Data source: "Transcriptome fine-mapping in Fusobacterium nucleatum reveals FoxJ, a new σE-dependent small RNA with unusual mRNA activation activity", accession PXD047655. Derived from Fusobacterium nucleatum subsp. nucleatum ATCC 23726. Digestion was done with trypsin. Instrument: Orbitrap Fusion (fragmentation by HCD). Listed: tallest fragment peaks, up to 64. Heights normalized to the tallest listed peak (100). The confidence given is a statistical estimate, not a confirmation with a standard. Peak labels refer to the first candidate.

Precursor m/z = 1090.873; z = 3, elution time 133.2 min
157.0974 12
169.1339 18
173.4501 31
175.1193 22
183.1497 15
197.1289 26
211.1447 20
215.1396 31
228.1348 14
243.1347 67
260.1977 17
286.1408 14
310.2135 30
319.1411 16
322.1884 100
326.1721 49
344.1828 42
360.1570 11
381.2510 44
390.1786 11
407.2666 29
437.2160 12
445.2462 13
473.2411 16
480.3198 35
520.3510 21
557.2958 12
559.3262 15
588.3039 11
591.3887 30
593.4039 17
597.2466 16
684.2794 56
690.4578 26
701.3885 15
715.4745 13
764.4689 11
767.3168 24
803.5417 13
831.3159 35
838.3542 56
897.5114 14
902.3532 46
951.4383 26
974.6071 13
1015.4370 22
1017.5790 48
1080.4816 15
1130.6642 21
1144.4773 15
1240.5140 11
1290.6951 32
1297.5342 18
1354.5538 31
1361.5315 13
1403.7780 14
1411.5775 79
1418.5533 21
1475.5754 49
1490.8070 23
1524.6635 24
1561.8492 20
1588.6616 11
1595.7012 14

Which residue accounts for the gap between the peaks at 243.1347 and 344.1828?
The observed gap, 101.0481, agrees with the residue mass of threonine (T), 101.0477.

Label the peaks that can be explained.
175.1193 y1 +R | 322.1884 y2 +F | 437.2160 y3 +D | 597.2466 y4 +C[Carbamidomethyl] | 684.2794 y5 +S | 831.3159 y6 +M[Oxidation] | 902.3532 y7 +A | 1015.4370 y8 +L | 1144.4773 y9 +E | 1361.5315 y11 +GC[Carbamidomethyl] | 1418.5533 y12 +G | 1475.5754 y13 +G | 1588.6616 y14 +L | 243.1347 b2 +IE | 344.1828 b3 +T | 588.3039 b5 +FP | 701.3885 b6 +L | 897.5114 b8 +PV | 767.3168 y6-CH4SO | 838.3542 y7-CH4SO | 951.4383 y8-CH4SO | 1080.4816 y9-CH4SO | 1240.5140 y10-CH4SO | 1297.5342 y11-CH4SO | 1354.5538 y12-CH4SO | 1411.5775 y13-CH4SO | 1524.6635 y14-CH4SO | 1595.7012 y15-CH4SO | 326.1721 b3-H2O | 473.2411 b4-H2O | 215.1396 a2 | 169.1339 int PV-CO | 183.1497 int PL-CO | 197.1289 int PV | 211.1447 int PL | 228.1348 int IN | 310.2135 int LPV | 319.1411 int NGF | 381.2510 int PVIA | 390.1786 int NGFA | 407.2666 int PLPV | 480.3198 int PVIAV | 520.3510 int PLPVI | 591.3887 int PLPVIA | 593.4039 int PVIAVI

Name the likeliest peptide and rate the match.
IETFPLPVIAVINGFALGGGC[Carbamidomethyl]ELAM[Oxidation]SC[Carbamidomethyl]DFR 99%